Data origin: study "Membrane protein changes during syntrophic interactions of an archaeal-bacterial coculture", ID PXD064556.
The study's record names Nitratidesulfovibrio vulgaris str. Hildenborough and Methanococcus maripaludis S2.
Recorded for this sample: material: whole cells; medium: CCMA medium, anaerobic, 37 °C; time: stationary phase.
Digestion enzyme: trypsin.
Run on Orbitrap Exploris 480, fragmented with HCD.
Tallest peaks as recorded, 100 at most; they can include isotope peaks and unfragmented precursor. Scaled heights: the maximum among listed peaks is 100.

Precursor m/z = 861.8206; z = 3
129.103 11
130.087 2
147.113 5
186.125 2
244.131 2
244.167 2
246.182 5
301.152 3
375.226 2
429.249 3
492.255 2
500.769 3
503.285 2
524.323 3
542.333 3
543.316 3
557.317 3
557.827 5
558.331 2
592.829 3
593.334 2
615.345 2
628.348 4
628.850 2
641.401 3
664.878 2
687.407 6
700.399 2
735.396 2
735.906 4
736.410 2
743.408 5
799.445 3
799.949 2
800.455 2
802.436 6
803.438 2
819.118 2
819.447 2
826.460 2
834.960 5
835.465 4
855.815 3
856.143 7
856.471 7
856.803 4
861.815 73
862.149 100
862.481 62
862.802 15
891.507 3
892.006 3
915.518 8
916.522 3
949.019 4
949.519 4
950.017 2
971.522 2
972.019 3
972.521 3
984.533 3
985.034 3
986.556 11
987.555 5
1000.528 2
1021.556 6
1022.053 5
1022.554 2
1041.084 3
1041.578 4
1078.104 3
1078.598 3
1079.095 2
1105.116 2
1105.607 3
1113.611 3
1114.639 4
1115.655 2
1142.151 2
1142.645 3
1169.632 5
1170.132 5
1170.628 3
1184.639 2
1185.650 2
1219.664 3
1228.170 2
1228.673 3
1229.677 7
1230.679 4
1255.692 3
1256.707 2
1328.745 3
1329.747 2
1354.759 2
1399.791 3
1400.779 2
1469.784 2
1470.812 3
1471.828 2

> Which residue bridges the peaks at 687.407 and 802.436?
Difference 115.029, in line with aspartate (D) (residue mass 115.027).

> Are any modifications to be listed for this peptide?
No, there is none to report.

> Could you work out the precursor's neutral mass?
Result 2582.440 Da; calc: (m/z − 1.00728) × 3.

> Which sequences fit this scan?
KGDKIVNMNIAAVDKAIDALQEVK [very high]

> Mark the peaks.
129.10: y1-H2O
130.09: y1-NH3
147.11: y1
186.13: b2
244.13: internal-DK
246.18: y2
301.15: b3
375.23: y3
429.25: b4
492.26: b9-NH3^2+
500.77: b9^2+
503.29: y4
524.32: b5-H2O
542.33: b5
557.32: b10^2+
557.83: y10^2+
558.33: y10^2+ M+1
592.83: b11^2+
593.33: b11^2+ M+1
615.35: y11^2+
628.35: b12^2+
628.85: b12^2+ M+1
641.40: b6
664.88: y12^2+
687.41: y6
700.40: y13^2+
735.40: b14^2+
735.91: y14^2+
736.41: y14^2+ M+1
799.45: b15^2+
799.95: b15^2+ M+1
800.46: b15^2+ M+2
802.44: y7
803.44: y7 M+1
819.12: y23^3+
819.45: y23^3+ M+1
834.96: b16^2+
835.47: b16^2+ M+1
855.82: precursor-H2O^3+
856.14: precursor-NH3^3+
856.47: precursor-NH3^3+ M+1
856.80: precursor-NH3^3+ M+2
861.82: precursor^3+
862.15: precursor^3+ M+1
862.48: precursor^3+ M+2
891.51: b17^2+
892.01: b17^2+ M+1
915.52: y8
916.52: y8 M+1
949.02: b18^2+
949.52: b18^2+ M+1
950.02: b18^2+ M+2
972.02: y18^2+
972.52: y18^2+ M+1
984.53: b19^2+
985.03: b19^2+ M+1
986.56: y9
987.56: y9 M+1
1000.53: b9
1021.56: y19^2+
1022.05: y19^2+ M+1
1022.55: y19^2+ M+2
1041.08: b20^2+
1041.58: b20^2+ M+1
1078.10: y20^2+
1078.60: y20^2+ M+1
1079.10: y20^2+ M+2
1105.12: b21^2+
1113.61: b10
1114.64: y10
1142.15: y21^2+
1142.65: y21^2+ M+1
1169.63: b22^2+
1170.13: b22^2+ M+1
1170.63: b22^2+ M+2
1184.64: b11
1185.65: b11 M+1
1219.66: y23-NH3^2+
1228.17: y23^2+
1228.67: y23^2+ M+1
1229.68: y11
1230.68: y11 M+1
1255.69: b12
1328.75: y12
1329.75: y12 M+1
1354.76: b13
1399.79: y13
1469.78: b14
1470.81: y14
1471.83: y14 M+1